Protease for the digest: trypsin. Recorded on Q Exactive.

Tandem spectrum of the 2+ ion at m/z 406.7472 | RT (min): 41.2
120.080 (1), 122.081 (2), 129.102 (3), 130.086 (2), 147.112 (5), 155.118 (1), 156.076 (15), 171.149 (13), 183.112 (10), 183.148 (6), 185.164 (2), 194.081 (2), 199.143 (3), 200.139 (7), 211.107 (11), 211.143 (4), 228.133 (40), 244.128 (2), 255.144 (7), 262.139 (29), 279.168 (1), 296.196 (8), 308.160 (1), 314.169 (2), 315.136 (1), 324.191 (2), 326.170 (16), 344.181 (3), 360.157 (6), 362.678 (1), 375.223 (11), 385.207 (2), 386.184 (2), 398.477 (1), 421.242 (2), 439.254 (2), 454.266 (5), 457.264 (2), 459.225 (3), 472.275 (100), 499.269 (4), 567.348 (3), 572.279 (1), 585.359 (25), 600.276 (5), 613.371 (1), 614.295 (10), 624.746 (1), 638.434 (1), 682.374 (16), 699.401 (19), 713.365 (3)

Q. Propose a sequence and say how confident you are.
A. LNIPLDK
Est. probability: 0.99
Next best: none

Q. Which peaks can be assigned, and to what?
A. 129.102 -> y1-H2O | 130.086 -> y1-NH3 | 147.112 -> y1 | 183.148 -> internal IP-CO | 200.139 -> a2 | 211.107 -> b2-NH3 | 211.143 -> internal IP | 228.133 -> b2 | 244.128 -> y2-H2O | 262.139 -> y2 | 324.191 -> b3-NH3 | 326.170 -> internal PLD | 375.223 -> y3 | 421.242 -> b4-NH3 | 439.254 -> internal IPLD | 454.266 -> y4-H2O | 472.275 -> y4 | 567.348 -> y5-H2O | 585.359 -> y5 | 682.374 -> y6-NH3 | 699.401 -> y6

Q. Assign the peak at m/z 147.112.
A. m/z 147.112 is y1: the last residue (K), charge 1+.